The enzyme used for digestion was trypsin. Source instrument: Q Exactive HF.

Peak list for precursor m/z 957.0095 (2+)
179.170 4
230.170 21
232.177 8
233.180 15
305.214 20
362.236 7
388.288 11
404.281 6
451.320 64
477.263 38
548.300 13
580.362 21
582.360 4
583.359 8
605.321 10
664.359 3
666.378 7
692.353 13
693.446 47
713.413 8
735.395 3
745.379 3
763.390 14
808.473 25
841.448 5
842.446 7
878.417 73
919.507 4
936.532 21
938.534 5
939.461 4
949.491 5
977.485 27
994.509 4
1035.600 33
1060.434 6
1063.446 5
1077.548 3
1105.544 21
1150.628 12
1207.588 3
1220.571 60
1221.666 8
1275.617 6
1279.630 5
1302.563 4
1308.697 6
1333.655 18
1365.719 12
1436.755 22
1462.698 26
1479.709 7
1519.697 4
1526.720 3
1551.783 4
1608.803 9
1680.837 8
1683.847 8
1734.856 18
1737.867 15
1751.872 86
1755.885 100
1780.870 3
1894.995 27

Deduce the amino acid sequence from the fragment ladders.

The precursor ion (m/z 957.0095, charge 2+) has a neutral mass of 1912.004 Da.

y ladder as read from the C-terminus, with water plus a proton (19.018) as the base:
y1 451.320: +432.302 = K(+304.21)
y2 580.362: +129.042 = E
y3 693.446: +113.084 = L/I
y4 808.473: +115.027 = D
y5 936.532: +128.059 = Q
y6 1035.600: +99.068 = V
y7 1150.628: +115.028 = D
y8 1221.666: +71.038 = A
y9 1308.697: +87.031 = S
y10 1365.719: +57.022 = G
y11 1436.755: +71.036 = A
y12 1551.783: +115.028 = D
Going from the last y ion to the whole peptide (MH+): 361.23 = G with the terminal +304.21

b-ion series, N-terminus onward, starting at 1.007 (a proton):
b1 362.236: +361.229 = G with the terminal +304.21
b2 477.263: +115.027 = D
b3 548.300: +71.037 = A
b4 605.321: +57.021 = G
b5 692.353: +87.032 = S
b6 763.390: +71.037 = A
b7 878.417: +115.027 = D
b8 977.485: +99.068 = V
b9 1105.544: +128.059 = Q
b10 1220.571: +115.027 = D
b11 1333.655: +113.084 = L/I
b12 1462.698: +129.043 = E
Last b -> MH+ - H2O (whole peptide): 432.30 = K(+304.21)

The match is [TMTpro]-GDAGSADVQDLEK[TMTpro] (calculated mass 1912.003 Da). The ladders do not distinguish L from I.

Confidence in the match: firm
Fragment assignments: tag ion (305.21); b1+ (362.24); y1+ (451.32); b2+ (477.26); b3+ (548.30); y2+ (580.36); b4+ (605.32); a5+ (664.36); b5+ (692.35); y3+ (693.45); a6+ (735.40); b6-H2O+ (745.38); b6+ (763.39); y4+ (808.47); b7+ (878.42); y5-NH3+ (919.51); y5+ (936.53); a8+ (949.49); b8+ (977.49); y6+ (1035.60); a9+ (1077.55); b9+ (1105.54); y7+ (1150.63); b10+ (1220.57); y8+ (1221.67); y9+ (1308.70); b11+ (1333.66); y10+ (1365.72); y11+ (1436.76); b12+ (1462.70); y12+ (1551.78)